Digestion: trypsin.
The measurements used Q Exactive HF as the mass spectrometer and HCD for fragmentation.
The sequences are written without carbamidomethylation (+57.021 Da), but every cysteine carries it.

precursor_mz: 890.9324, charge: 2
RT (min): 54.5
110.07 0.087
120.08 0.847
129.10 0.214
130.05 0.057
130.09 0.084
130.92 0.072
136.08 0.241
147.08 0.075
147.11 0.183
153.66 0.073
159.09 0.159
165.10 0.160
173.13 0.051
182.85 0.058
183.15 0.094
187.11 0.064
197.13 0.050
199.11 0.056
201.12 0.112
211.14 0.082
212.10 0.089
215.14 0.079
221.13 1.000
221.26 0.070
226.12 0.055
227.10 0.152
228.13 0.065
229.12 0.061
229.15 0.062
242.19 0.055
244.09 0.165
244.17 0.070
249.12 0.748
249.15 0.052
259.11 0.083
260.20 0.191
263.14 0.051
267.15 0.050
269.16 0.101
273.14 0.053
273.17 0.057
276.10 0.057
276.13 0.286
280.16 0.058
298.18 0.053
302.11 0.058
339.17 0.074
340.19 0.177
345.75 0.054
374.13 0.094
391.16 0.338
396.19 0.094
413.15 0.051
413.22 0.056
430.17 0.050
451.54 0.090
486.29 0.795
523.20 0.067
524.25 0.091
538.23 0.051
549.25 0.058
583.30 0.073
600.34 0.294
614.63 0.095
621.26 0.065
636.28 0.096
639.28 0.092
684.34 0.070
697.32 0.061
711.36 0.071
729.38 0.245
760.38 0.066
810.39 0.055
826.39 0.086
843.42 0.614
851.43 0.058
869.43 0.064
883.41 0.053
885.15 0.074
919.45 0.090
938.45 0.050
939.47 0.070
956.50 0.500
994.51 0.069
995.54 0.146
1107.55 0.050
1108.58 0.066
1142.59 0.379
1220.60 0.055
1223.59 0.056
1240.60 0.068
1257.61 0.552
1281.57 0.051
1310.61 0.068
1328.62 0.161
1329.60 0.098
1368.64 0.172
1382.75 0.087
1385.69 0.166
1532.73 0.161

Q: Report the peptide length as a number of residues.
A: Residue count: 14.

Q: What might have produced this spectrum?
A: TFFQDWLNENPELK
Reliability: 99%

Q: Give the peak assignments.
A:
120.08 → imm. F
129.10 → y1-H2O
130.09 → y1-NH3
147.11 → y1
159.09 → imm. W
199.11 → int PE-CO
212.10 → int NP
221.13 → a2
227.10 → int PE
228.13 → int LN
242.19 → y2-H2O
244.09 → int QD
249.12 → b2
260.20 → y2
276.13 → int FQ
302.11 → int DW
340.19 → int PEL
391.16 → int FQD
396.19 → b3
430.17 → int QDW
486.29 → y4
524.25 → b4
538.23 → int FFQD
600.34 → y5
621.26 → b5-H2O
639.28 → b5
684.34 → y11-H2O 2+
711.36 → y6-H2O
729.38 → y6
826.39 → y7-NH3
843.42 → y7
938.45 → b7
939.47 → y8-NH3
956.50 → y8
1142.59 → y9
1240.60 → y10-NH3
1257.61 → y10
1368.64 → y11-NH3
1385.69 → y11
1532.73 → y12